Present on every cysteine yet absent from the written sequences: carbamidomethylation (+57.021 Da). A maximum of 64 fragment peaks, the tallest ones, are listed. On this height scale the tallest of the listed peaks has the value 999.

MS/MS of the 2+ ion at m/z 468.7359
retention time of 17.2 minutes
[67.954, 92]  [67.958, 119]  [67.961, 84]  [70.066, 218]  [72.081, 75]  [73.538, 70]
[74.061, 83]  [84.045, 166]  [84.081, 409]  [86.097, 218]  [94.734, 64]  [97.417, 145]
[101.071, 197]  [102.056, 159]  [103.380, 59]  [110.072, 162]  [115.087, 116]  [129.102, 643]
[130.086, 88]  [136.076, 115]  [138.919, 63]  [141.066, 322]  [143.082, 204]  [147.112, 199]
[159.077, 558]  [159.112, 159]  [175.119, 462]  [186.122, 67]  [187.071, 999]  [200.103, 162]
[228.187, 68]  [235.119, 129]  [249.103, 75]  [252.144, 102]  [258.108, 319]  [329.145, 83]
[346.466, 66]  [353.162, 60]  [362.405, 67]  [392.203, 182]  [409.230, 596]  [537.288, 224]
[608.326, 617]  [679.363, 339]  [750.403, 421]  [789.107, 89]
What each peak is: 175.119 y1, 409.230 y3, 537.288 y4, 608.326 y5, 679.363 y6, 750.403 y7, 187.071 b2, 258.108 b3, 329.145 b4, 392.203 y3-17, 159.077 a2, 115.087 AA-28 internal, 143.082 AA internal, 200.103 AQ internal, 235.119 PH internal, 70.066 imm(P), 84.045 imm(E-18), 101.071 imm(Q), 102.056 imm(E), 110.072 imm(H)
Leading candidate: GEAAAQPHR 0.99
PTMs: none
Error: -0.1 ppm
Cleavage: one end was not made by the enzyme

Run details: The sample was digested using trypsin. Measured on Q Exactive (HCD).